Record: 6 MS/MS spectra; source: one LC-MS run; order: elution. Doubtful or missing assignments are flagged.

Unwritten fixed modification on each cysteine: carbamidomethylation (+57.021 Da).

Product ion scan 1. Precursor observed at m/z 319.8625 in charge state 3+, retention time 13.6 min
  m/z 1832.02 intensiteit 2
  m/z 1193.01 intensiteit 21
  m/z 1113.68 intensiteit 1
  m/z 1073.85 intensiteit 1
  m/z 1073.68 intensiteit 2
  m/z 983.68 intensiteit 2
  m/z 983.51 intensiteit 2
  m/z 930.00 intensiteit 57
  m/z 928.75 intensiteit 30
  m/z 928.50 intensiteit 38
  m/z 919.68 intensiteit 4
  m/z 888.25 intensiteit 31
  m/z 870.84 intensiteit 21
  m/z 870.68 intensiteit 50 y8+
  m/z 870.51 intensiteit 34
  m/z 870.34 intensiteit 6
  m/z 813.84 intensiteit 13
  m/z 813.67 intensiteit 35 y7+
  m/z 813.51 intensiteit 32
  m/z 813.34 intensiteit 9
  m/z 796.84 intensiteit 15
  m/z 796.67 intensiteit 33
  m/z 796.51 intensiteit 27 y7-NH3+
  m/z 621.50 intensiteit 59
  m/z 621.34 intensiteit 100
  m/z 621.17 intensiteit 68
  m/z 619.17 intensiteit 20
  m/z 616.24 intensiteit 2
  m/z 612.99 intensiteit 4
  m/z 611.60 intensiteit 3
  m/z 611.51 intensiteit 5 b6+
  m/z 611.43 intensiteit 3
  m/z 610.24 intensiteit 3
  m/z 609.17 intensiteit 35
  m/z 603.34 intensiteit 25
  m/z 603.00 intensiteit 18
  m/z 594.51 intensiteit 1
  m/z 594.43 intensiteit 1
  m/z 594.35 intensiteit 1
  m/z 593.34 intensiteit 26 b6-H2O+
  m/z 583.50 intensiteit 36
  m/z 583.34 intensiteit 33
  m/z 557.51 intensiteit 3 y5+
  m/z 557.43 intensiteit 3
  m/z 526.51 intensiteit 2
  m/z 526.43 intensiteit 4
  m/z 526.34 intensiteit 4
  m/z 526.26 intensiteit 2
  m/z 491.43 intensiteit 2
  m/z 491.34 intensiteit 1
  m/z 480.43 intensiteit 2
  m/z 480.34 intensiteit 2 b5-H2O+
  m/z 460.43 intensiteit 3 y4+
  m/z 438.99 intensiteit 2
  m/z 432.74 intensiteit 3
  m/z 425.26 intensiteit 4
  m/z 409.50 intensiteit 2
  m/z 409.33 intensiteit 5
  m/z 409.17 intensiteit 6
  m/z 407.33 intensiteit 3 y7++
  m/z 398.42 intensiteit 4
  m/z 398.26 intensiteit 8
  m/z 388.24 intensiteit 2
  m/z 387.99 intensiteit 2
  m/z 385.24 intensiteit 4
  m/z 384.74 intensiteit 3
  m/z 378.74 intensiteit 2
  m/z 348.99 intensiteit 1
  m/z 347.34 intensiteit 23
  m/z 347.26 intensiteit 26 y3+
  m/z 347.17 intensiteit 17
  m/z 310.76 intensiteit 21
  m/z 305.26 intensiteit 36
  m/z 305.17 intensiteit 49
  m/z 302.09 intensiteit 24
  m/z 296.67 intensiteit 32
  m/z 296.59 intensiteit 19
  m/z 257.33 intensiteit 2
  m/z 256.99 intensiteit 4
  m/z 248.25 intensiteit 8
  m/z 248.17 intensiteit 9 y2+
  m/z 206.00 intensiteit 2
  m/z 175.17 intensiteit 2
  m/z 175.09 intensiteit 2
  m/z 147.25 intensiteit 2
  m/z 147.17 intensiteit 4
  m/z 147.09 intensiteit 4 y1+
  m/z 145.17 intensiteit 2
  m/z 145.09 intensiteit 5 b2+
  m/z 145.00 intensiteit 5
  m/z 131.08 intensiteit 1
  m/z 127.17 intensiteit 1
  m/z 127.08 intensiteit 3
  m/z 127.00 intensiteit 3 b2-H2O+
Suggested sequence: SGQKPIVTK, 85%
Monoisotopic mass: 956.5655 Da | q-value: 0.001 | Protein: Large ribosomal subunit protein uL5 (rplE, Q6MSN8) | Measured neutral mass: 956.566 Da

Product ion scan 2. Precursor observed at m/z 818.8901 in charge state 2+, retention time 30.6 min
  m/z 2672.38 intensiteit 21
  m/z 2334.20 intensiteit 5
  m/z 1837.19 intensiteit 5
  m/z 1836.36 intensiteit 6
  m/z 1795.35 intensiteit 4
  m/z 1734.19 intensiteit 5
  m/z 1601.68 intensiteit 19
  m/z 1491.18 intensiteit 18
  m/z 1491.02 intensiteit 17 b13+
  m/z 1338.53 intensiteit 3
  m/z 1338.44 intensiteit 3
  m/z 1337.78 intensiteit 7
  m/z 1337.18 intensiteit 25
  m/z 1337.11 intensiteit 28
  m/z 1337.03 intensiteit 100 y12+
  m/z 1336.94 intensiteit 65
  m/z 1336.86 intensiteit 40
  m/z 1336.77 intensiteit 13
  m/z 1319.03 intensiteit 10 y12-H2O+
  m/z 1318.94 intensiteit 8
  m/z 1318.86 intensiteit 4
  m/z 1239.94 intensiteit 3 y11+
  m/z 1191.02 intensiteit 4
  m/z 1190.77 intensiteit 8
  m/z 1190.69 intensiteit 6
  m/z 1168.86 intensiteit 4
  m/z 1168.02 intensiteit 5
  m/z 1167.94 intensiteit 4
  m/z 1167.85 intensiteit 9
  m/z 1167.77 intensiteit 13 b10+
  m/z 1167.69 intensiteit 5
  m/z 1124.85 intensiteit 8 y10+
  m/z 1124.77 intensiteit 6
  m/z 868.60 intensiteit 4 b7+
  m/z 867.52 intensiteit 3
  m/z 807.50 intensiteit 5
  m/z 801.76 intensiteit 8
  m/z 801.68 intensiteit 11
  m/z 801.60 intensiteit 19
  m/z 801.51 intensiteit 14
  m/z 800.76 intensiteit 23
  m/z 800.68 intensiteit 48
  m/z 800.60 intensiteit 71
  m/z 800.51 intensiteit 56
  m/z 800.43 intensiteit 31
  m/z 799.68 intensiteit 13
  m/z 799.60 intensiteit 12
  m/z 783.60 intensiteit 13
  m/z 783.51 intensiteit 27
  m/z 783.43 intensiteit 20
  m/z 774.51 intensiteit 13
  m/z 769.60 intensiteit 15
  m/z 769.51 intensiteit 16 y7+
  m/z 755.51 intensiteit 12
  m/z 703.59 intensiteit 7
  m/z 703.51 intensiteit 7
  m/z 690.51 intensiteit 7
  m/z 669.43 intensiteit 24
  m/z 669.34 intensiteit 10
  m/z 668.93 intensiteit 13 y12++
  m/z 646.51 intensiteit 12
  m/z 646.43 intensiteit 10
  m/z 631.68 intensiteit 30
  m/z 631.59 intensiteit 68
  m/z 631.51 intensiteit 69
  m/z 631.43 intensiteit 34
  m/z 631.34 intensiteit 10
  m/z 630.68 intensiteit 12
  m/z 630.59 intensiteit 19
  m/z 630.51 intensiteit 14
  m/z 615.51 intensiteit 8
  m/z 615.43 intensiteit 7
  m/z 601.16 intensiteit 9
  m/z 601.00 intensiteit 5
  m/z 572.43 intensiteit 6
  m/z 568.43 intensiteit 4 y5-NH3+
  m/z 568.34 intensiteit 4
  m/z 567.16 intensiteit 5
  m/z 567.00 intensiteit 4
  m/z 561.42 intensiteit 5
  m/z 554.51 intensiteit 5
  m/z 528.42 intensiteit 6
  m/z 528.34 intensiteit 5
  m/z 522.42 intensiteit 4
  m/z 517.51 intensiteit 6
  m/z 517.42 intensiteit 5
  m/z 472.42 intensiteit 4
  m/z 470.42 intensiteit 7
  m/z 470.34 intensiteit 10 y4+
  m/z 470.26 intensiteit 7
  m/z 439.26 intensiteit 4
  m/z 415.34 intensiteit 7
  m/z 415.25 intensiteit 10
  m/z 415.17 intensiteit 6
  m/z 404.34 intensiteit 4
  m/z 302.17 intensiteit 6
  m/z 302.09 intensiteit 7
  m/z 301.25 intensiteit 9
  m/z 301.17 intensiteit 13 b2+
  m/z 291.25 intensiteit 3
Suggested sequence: YHPDLNKSPDAHDK, 30%
Measured neutral mass: 1635.766 Da

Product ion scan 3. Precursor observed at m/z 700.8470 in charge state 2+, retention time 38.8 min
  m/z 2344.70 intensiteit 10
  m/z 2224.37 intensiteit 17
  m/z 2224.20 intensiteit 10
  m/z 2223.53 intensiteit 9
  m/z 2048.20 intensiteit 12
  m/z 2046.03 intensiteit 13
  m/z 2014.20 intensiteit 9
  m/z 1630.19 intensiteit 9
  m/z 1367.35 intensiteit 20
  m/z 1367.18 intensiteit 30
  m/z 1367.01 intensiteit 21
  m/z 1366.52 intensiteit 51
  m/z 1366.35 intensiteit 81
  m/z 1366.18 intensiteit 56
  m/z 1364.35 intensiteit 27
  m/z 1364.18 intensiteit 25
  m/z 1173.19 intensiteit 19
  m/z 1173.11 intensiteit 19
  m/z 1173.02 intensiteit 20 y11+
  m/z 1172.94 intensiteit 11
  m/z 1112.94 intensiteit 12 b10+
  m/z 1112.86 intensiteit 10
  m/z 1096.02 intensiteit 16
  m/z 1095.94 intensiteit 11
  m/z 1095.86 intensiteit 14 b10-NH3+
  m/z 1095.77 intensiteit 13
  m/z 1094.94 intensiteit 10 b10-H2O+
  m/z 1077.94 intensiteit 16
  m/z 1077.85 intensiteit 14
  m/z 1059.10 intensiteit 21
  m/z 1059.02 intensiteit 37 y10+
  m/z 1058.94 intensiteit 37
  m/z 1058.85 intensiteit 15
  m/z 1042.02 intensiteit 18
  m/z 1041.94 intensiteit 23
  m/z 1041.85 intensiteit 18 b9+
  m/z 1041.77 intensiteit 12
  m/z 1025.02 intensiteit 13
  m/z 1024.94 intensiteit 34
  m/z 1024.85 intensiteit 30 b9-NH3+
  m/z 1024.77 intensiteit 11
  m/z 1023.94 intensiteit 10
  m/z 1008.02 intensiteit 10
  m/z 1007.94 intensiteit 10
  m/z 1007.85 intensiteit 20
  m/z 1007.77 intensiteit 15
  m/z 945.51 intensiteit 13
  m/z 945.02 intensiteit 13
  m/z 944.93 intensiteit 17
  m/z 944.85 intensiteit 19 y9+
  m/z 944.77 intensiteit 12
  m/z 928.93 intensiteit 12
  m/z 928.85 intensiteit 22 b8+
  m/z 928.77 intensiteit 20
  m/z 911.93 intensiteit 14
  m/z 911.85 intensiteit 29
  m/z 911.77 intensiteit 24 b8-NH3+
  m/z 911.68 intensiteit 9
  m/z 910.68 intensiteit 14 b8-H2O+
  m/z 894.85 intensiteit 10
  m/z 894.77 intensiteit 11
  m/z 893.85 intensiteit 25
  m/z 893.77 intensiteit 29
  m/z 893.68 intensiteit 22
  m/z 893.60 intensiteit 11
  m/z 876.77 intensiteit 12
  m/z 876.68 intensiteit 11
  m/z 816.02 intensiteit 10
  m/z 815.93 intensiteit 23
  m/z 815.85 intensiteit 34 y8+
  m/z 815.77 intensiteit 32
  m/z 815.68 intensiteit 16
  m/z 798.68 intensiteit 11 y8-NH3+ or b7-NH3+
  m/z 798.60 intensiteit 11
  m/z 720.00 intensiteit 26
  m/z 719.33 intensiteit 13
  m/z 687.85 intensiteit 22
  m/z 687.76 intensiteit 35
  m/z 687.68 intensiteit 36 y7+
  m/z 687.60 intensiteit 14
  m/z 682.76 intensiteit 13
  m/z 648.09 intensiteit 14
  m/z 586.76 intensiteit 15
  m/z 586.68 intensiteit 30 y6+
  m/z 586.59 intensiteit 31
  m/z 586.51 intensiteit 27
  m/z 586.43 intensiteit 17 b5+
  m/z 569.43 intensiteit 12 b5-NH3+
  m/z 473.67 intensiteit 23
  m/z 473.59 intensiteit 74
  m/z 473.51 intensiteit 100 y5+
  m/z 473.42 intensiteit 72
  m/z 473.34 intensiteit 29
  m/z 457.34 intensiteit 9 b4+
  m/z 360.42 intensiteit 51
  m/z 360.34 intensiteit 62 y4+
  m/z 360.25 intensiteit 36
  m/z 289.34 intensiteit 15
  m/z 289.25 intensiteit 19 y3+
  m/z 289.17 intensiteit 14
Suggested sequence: NNNNEQTIIAGGR, 90%
Monoisotopic mass: 1399.6804 Da | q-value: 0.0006 | Protein: Histidine--tRNA ligase (hisS, P62372) | Measured neutral mass: 1399.679 Da

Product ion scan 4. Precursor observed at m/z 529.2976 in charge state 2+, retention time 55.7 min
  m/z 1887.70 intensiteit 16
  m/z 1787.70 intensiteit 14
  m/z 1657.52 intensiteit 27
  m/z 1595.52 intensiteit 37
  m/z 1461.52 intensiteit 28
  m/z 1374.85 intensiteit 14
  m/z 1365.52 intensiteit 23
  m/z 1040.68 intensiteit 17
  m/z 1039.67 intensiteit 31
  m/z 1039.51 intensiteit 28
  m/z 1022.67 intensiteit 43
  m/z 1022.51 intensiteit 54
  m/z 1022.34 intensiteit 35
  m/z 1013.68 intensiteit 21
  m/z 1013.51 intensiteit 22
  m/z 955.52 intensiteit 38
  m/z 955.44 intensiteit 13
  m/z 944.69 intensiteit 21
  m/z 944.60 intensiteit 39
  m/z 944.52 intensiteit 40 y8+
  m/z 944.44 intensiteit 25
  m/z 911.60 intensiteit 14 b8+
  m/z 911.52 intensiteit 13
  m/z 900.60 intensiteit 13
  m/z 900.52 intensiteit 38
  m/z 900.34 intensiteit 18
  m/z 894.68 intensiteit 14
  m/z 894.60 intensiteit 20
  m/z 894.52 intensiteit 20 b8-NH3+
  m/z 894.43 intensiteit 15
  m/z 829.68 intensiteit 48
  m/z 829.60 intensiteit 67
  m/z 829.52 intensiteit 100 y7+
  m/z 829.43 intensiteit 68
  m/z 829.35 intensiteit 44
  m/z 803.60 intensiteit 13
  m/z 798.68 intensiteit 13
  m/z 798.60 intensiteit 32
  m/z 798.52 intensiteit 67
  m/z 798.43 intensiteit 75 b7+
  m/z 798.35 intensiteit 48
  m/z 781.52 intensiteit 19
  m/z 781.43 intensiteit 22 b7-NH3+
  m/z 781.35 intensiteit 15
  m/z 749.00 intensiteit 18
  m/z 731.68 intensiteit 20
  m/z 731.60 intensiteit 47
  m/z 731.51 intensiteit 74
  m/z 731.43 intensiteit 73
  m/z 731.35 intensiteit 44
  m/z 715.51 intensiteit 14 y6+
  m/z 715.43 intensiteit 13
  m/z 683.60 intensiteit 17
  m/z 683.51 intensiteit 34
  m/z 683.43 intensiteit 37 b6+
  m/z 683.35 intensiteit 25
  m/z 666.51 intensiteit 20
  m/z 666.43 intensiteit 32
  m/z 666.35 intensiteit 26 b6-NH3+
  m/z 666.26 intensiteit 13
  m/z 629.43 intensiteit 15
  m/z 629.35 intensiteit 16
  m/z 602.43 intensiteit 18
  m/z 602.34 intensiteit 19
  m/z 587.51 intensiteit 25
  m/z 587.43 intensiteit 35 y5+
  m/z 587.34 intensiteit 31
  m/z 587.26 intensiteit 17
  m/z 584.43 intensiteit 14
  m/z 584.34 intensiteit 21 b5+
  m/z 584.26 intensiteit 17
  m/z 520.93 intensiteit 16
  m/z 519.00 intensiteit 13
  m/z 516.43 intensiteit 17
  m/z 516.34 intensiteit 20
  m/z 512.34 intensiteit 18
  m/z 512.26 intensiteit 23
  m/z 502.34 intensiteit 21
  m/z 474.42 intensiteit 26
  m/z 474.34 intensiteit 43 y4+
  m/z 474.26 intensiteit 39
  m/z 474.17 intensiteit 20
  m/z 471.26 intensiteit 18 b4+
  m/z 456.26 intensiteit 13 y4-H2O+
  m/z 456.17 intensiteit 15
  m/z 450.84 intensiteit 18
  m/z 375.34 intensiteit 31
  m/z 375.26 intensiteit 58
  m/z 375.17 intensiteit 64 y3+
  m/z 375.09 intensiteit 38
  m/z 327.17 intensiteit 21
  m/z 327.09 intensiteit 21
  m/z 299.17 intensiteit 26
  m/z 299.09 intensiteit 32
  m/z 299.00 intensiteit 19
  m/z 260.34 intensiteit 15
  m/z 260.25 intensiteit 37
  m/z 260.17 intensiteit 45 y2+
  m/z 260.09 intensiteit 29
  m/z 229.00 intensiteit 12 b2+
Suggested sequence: IDNQLVDIK, 90%
Monoisotopic mass: 1056.5815 Da | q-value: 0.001 | Protein: DEAD/DEAH box helicase family protein (TS59_0518, A0AAE2EJ01) | Measured neutral mass: 1056.581 Da

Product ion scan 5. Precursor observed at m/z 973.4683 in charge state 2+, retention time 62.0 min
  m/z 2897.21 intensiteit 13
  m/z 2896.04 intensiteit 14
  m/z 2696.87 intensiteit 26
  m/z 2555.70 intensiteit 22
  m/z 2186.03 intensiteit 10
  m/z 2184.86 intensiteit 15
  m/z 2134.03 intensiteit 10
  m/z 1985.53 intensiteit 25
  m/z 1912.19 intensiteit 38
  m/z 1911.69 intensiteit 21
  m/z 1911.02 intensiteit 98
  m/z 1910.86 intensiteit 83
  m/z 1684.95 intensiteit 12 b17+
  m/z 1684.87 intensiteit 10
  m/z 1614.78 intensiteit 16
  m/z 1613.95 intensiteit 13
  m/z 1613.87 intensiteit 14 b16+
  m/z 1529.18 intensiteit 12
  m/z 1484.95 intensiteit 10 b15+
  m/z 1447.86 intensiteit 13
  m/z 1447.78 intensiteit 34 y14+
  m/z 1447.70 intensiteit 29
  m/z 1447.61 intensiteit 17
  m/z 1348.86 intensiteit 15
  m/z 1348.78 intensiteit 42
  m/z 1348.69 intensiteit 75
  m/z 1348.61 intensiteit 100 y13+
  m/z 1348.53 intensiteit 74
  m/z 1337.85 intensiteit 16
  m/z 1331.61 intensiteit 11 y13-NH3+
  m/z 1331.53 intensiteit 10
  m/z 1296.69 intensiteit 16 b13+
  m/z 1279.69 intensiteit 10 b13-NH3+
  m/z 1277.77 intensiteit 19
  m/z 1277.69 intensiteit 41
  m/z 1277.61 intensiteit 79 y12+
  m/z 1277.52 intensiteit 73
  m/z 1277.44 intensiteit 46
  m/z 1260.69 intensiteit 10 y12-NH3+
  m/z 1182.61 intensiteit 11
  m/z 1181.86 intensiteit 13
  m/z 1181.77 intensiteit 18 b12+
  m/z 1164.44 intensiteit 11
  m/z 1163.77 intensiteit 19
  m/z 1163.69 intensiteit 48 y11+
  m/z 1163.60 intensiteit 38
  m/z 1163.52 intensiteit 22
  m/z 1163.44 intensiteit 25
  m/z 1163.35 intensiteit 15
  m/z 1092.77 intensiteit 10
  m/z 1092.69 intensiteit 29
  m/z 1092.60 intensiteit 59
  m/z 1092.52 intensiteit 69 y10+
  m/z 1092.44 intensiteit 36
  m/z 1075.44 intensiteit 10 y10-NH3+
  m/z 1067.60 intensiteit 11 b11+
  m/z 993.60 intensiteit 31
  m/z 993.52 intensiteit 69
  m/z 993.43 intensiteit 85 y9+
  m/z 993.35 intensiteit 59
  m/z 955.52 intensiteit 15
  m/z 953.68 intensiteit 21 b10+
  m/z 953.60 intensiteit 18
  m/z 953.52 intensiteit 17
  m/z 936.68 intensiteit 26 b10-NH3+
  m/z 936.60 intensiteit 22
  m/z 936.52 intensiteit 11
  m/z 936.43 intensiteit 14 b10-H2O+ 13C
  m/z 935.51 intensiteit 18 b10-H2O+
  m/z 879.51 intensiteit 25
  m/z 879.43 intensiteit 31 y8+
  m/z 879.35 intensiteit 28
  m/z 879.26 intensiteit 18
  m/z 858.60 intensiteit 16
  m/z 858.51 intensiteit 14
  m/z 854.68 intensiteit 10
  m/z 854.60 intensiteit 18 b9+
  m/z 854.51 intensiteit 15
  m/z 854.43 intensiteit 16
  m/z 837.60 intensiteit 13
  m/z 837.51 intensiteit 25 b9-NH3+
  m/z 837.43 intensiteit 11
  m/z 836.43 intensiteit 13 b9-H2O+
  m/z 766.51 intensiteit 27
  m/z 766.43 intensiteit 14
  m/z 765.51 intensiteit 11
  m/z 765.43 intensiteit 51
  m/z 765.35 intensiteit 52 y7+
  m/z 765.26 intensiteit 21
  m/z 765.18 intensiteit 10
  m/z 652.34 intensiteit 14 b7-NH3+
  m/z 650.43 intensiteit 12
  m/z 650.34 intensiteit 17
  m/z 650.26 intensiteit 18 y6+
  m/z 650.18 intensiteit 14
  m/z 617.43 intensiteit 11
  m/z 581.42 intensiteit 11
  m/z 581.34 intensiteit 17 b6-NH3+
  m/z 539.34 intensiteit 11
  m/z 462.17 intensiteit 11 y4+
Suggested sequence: LLNSAVANAVNNN[+0.9840]GMEADK, 98%
Monoisotopic mass: 1944.9211 Da | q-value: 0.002 | Protein: Large ribosomal subunit protein uL22 (rplV, Q6MSN0) | Measured neutral mass: 1944.922 Da

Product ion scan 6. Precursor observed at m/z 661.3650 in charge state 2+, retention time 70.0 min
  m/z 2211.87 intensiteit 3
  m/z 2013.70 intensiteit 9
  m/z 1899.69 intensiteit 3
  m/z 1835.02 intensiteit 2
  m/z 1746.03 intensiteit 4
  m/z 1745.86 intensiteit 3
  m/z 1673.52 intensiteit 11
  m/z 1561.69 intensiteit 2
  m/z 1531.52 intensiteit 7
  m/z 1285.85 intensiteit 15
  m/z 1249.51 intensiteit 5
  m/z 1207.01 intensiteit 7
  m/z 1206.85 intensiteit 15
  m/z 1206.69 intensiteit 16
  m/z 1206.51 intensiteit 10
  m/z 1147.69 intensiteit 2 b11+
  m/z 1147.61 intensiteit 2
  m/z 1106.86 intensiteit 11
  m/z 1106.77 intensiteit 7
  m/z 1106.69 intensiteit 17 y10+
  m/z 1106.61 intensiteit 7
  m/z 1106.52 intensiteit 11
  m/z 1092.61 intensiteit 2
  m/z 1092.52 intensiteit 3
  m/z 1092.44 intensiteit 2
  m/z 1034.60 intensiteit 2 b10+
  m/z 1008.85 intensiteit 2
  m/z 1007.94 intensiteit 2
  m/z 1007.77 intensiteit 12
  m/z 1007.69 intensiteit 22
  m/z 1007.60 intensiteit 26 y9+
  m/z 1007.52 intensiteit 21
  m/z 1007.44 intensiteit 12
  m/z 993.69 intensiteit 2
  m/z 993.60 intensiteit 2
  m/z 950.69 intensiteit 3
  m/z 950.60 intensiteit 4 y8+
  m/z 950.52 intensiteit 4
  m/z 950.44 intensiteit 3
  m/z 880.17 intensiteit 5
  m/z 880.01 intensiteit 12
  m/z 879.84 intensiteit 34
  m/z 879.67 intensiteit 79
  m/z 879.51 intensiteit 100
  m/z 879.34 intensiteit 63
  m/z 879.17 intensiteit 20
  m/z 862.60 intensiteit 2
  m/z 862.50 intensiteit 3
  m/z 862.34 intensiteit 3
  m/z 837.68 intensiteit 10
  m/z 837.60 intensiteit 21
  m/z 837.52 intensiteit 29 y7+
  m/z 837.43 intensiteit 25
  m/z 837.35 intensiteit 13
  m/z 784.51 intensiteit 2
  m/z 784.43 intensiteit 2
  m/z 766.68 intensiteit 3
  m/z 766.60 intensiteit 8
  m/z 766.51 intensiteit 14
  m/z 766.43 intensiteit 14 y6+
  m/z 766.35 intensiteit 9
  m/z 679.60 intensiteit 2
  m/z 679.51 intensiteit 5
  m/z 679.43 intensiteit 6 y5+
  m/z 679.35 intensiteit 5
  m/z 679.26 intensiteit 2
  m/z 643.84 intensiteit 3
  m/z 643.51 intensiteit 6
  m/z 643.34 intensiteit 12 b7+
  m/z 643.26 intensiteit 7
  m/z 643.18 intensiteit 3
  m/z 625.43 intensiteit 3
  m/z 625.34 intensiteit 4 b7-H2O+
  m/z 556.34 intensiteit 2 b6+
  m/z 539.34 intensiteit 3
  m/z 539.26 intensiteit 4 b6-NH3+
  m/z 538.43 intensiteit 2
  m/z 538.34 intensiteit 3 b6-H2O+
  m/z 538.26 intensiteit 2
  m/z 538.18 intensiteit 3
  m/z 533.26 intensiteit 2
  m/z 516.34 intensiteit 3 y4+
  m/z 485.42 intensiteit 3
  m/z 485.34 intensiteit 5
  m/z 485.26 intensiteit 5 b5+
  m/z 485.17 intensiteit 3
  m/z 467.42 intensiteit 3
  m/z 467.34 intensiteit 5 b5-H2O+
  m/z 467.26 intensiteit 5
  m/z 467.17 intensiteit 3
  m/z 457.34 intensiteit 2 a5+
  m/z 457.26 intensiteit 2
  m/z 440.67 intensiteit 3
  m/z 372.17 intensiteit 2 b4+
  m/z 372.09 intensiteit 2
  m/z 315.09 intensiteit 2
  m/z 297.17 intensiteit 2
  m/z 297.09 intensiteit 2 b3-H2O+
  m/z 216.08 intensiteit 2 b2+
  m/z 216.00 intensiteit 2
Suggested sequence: NTVGIASYEVLR, 90%
Monoisotopic mass: 1320.7038 Da | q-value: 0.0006 | Protein: Putative tRNA (cytidine(34)-2'-O)-methyltransferase (TS59_0677, A0AAE2EJ41) | Measured neutral mass: 1320.715 Da

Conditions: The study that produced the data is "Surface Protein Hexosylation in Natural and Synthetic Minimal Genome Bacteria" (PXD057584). Organisms in this study: Mycoplasmoides genitalium G37 and Mycoplasma mycoides subsp. capri str. GM12. Stationary-phase cells grown in SP4 with maltose, PBS-washed, osmotically lysed, membranes pelleted at 36,000 x g; Rapigest, reduction/alkylation, trypsin/Lys-C digest, C18 cleanup; nanoLC C18 on Orbitrap Velos Pro, top-18 CID DDA. Conditions of this sample: strain: JCVI-Syn3A; material: membrane-enriched cell fraction; genotype: synthetic minimal genome; medium: SP4 medium with 3 mg/mL maltose; time: stationary phase; extract: trypsin/Lys-C digest, C18 cleanup. Peptides were generated by digestion with trypsin. MS used: LTQ Orbitrap Velos Pro. The fragment scans are low resolution (about ±0.5 m/z).